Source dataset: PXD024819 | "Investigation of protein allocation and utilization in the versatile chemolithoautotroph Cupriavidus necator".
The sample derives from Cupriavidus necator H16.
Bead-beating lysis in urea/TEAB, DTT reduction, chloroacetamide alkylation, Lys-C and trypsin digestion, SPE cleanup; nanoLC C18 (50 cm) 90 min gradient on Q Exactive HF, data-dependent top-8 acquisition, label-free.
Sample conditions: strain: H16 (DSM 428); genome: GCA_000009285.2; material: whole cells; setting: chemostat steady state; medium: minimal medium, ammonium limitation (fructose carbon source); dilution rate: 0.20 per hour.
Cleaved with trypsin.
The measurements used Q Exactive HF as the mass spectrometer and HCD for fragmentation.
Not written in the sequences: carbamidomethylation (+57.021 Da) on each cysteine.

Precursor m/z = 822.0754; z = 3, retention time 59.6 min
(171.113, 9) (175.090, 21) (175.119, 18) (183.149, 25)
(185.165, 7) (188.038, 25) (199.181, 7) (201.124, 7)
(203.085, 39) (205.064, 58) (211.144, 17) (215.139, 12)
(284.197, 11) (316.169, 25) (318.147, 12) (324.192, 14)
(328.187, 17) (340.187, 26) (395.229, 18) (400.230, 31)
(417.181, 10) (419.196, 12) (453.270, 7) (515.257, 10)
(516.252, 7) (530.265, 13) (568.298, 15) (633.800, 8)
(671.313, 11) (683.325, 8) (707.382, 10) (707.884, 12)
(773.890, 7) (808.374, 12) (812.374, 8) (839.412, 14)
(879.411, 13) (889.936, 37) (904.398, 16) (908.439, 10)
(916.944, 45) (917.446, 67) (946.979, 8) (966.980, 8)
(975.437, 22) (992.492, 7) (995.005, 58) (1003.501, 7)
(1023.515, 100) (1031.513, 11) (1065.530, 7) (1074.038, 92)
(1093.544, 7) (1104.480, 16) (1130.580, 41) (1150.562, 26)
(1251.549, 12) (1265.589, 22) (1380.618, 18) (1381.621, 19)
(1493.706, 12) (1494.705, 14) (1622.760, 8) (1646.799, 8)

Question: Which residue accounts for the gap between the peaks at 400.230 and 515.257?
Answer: The step is 115.027; aspartate (D) has residue mass 115.027 and matches it.

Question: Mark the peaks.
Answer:
175.119 → y1 +R
400.230 → y3 +QP
515.257 → y4 +D
773.890 → y12^2+
839.412 → y13^2+ +M
889.936 → y14^2+ +T
995.005 → y16^2+ +PI
1023.515 → y17^2+ +G
1074.038 → y18^2+ +T
1130.580 → y19^2+ +L
205.064 → b2 +GM[Oxidation]
318.147 → b3 +L
419.196 → b4 +T
1065.530 → y18-NH3^2+
966.980 → b17-NH3^2+
183.149 → int PI-CO
211.144 → int PI
215.139 → int LT

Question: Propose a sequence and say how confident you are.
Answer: GM[Oxidation]LTGPITMLQWSFVRDDQPR [99%]

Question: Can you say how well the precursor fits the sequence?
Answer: The calculated m/z comes out at 822.0752, for an error of +0.2 ppm.

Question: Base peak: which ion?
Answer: What appears at m/z 1023.515 is y17^2+, namely the last 17 residues (GPITMLQWSFVRDDQPR), charge 2+.

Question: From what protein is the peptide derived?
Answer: 5-methyltetrahydropteroyltriglutamate--homocysteine methyltransferase (metE, Q0K0V6), residues 551 to 571.